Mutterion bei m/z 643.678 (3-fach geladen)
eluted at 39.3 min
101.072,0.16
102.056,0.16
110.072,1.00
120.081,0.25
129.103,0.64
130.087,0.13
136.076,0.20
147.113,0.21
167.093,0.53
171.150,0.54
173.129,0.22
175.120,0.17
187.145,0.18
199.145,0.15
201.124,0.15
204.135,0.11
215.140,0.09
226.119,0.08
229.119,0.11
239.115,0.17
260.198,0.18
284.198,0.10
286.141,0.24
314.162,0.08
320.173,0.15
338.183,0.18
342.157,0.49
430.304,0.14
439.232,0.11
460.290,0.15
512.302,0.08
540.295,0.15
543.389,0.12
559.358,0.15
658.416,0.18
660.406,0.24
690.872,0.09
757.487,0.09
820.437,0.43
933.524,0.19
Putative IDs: {"VVFH(cam)PDYQEVDIGLIK": "uncertain, 55%", "(cam)-VVFHPDYQEVDIGLIK": "outside chance, 15%"}
Too few site-determining ions to place the modification firmly.
Annotated peaks for the leading candidate:
101.072,0.16 [imm Q]
102.056,0.16 [imm E]
110.072,1.00 [imm H]
120.081,0.25 [imm F]
129.103,0.64 [y1-H2O]
130.087,0.13 [y1-NH3]
136.076,0.20 [imm Y]
147.113,0.21 [y1]
167.093,0.53 [unassigned]
171.150,0.54 [a2]
173.129,0.22 [unassigned]
175.120,0.17 [unassigned]
187.145,0.18 [y3 2+]
199.145,0.15 [b2]
201.124,0.15 [unassigned]
204.135,0.11 [unassigned]
215.140,0.09 [unassigned]
226.119,0.08 [unassigned]
229.119,0.11 [unassigned]
239.115,0.17 [unassigned]
260.198,0.18 [y2]
284.198,0.10 [internal IGL]
286.141,0.24 [internal DIG]
314.162,0.08 [unassigned]
320.173,0.15 [unassigned]
338.183,0.18 [unassigned]
342.157,0.49 [unassigned]
430.304,0.14 [y4]
439.232,0.11 [unassigned]
460.290,0.15 [unassigned]
512.302,0.08 [a4]
540.295,0.15 [b4]
543.389,0.12 [y5]
559.358,0.15 [unassigned]
658.416,0.18 [y6]
660.406,0.24 [unassigned]
690.872,0.09 [unassigned]
757.487,0.09 [y7]
820.437,0.43 [unassigned]
933.524,0.19 [unassigned]

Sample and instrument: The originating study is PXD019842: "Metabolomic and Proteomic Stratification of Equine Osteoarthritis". The specimen is from Equus caballus. Experimental condition: material: synovial fluid; extract: native (no depletion). The peptides result from digestion with trypsin. Instrument for these spectra: Q Exactive.